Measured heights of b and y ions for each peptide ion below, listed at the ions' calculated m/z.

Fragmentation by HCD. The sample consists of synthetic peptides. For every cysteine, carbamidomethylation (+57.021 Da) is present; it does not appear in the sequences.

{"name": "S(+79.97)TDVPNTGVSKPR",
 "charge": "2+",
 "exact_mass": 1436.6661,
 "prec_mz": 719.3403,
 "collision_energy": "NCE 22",
 "mz": [269.053, 272.172, 384.080, 400.267, 478.270, 483.149, 487.299, 527.804, 585.317, 586.367, 635.841, 643.389, 744.436, 858.479, 951.382, 955.532, 1054.600, 1166.509],
 "intensity": [2.00, 10.00, 15.00, 3.00, 58.98, 26.00, 7.00, 50.98, 13.00, 1.00, 22.00, 7.00, 4.00, 2.00, 2.00, 100.00, 3.00, 2.00],
 "annotation": ["b(2)", "y(2)", "b(3)", "y(3)", "y(9)^2+", "b(4)", "y(4)", "y(10)^2+", "y(11)^2+", "y(5)", "y(12)^2+", "y(6)", "y(7)", "y(8)", "b(9)", "y(9)", "y(10)", "b(11)"]}

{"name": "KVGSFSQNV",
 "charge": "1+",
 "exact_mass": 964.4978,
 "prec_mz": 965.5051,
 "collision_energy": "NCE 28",
 "mz": [232.129, 360.188, 372.224, 447.220, 519.293, 594.288, 606.325, 681.320, 734.383, 738.342, 837.410, 848.426],
 "intensity": [15.00, 14.00, 12.00, 24.00, 87.01, 20.00, 68.02, 16.00, 100.00, 48.00, 34.01, 79.98],
 "annotation": ["y(2)", "y(3)", "b(4)", "y(4)", "b(5)", "y(5)", "b(6)", "y(6)", "b(7)", "y(7)", "y(8)", "b(8)"]}

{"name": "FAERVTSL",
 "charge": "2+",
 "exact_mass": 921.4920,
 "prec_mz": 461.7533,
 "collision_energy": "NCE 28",
 "mz": [132.102, 219.113, 219.134, 504.257, 575.351, 603.325, 704.394, 775.431, 791.405],
 "intensity": [50.00, 15.00, 36.01, 11.00, 16.00, 11.00, 100.00, 66.99, 37.01],
 "annotation": ["y(1)", "b(2)", "y(2)", "b(4)", "y(5)", "b(5)", "y(6)", "y(7)", "b(7)"]}

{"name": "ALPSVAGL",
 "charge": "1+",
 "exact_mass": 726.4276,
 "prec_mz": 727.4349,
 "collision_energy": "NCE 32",
 "mz": [132.102, 185.128, 189.123, 260.160, 282.181, 359.229, 369.213, 446.261, 468.282, 539.319, 543.314, 596.340, 656.398],
 "intensity": [1.00, 7.00, 5.00, 7.00, 5.00, 8.00, 7.00, 2.00, 9.00, 10.00, 100.00, 3.00, 2.00],
 "annotation": ["y(1)", "b(2)", "y(2)", "y(3)", "b(3)", "y(4)", "b(4)", "y(5)", "b(5)", "b(6)", "y(6)", "b(7)", "y(7)"]}

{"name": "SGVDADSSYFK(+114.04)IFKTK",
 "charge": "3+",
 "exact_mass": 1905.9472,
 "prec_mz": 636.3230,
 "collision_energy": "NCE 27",
 "mz": [145.061, 147.113, 244.129, 248.160, 359.156, 376.255, 430.193, 513.311, 523.324, 594.842, 638.358, 681.874, 739.388, 774.906, 832.420, 878.546, 881.954, 910.465, 1025.614, 1188.678, 1275.710],
 "intensity": [5.00, 1.00, 7.00, 4.00, 4.00, 2.00, 1.00, 1.00, 3.00, 1.00, 3.00, 9.00, 17.00, 31.01, 100.00, 2.00, 15.00, 9.00, 3.00, 2.00, 1.00],
 "annotation": ["b(2)", "y(1)", "b(3)", "y(2)", "b(4)", "y(3)", "b(5)", "y(7)^2+", "y(4)", "y(8)^2+", "y(9)^2+", "y(10)^2+", "y(11)^2+", "y(12)^2+", "y(13)^2+", "y(6)", "y(14)^2+", "y(15)^2+", "y(7)", "y(8)", "y(9)"]}

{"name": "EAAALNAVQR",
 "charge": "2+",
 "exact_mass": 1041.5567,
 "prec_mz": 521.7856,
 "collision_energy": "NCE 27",
 "mz": [175.119, 201.087, 272.124, 303.178, 343.161, 350.709, 386.227, 402.246, 421.746, 456.245, 457.264, 473.283, 570.288, 587.326, 641.325, 700.410, 771.447, 842.484, 913.521],
 "intensity": [9.00, 18.01, 15.00, 12.00, 11.00, 7.00, 4.00, 18.01, 5.00, 4.00, 2.00, 26.00, 8.00, 100.00, 2.00, 68.02, 39.99, 37.99, 1.00],
 "annotation": ["y(1)", "b(2)", "b(3)", "y(2)", "b(4)", "y(6)^2+", "y(7)^2+", "y(3)", "y(8)^2+", "b(5)", "y(9)^2+", "y(4)", "b(6)", "y(5)", "b(7)", "y(6)", "y(7)", "y(8)", "y(9)"]}

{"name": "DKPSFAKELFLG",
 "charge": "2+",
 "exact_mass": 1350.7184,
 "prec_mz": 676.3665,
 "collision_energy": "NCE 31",
 "mz": [189.123, 244.129, 336.192, 341.182, 428.214, 452.232, 508.774, 554.805, 575.282, 582.308, 618.853, 638.850, 646.320, 706.413, 774.414, 777.451, 903.457, 924.519, 1011.551, 1016.541, 1108.604, 1163.609],
 "intensity": [56.35, 74.56, 9.09, 5.45, 1.82, 5.45, 10.91, 67.29, 9.09, 14.55, 14.55, 14.55, 9.09, 10.91, 21.81, 16.37, 12.73, 16.37, 25.46, 27.27, 100.00, 34.55],
 "annotation": ["y(2)", "b(2)", "y(3)", "b(3)", "b(4)", "b(8)^2+", "b(9)^2+", "y(10)^2+", "b(5)", "b(10)^2+", "y(11)^2+", "b(11)^2+", "b(6)", "y(6)", "b(7)", "y(7)", "b(8)", "y(8)", "y(9)", "b(9)", "y(10)", "b(10)"]}

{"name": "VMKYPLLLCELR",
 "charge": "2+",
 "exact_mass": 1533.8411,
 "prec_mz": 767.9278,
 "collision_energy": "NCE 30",
 "mz": [175.119, 231.116, 288.203, 359.211, 507.294, 522.274, 577.276, 588.826, 652.873, 690.360, 718.394, 803.444, 916.528, 1013.581, 1176.645, 1304.740],
 "intensity": [2.00, 4.00, 3.00, 8.00, 6.00, 33.01, 3.00, 5.00, 11.00, 6.00, 3.00, 5.00, 5.00, 100.00, 29.00, 7.00],
 "annotation": ["y(1)", "b(2)", "y(2)", "b(3)", "y(8)^2+", "b(4)", "y(4)", "y(9)^2+", "y(10)^2+", "y(5)", "y(11)^2+", "y(6)", "y(7)", "y(8)", "y(9)", "y(10)"]}

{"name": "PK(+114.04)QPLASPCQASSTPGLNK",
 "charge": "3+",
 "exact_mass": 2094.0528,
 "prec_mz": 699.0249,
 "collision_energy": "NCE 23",
 "mz": [147.113, 261.156, 340.198, 375.219, 418.735, 468.257, 528.314, 547.277, 611.306, 629.362, 630.306, 646.824, 673.822, 678.393, 716.394, 749.430, 784.380, 803.426, 814.409, 836.462, 874.463, 1002.521, 1162.552, 1259.605],
 "intensity": [6.00, 7.00, 4.00, 5.00, 6.00, 12.00, 26.00, 6.00, 11.00, 5.00, 100.00, 25.00, 22.00, 6.00, 10.00, 23.00, 5.00, 33.01, 5.00, 70.02, 25.00, 12.00, 5.00, 11.00],
 "annotation": ["y(1)", "y(2)", "b(2)", "b(6)^2+", "b(7)^2+", "b(3)", "y(5)", "b(9)^2+", "b(10)^2+", "y(6)", "y(12)^2+", "b(11)^2+", "y(13)^2+", "b(5)", "y(7)", "b(6)", "b(14)^2+", "y(8)", "y(16)^2+", "b(7)", "y(9)", "y(10)", "y(11)", "y(12)"]}

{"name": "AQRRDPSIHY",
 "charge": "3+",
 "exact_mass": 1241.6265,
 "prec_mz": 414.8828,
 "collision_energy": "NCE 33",
 "mz": [182.081, 256.656, 314.170, 319.140, 362.696, 406.212, 432.224, 462.754, 531.284, 616.309, 627.332, 924.501],
 "intensity": [21.00, 10.00, 100.00, 21.00, 3.00, 60.01, 3.00, 25.00, 12.00, 9.00, 5.00, 2.00],
 "annotation": ["y(1)", "b(4)^2+", "b(5)^2+", "y(2)", "b(6)^2+", "b(7)^2+", "y(3)", "b(8)^2+", "b(9)^2+", "y(5)", "b(5)", "b(8)"]}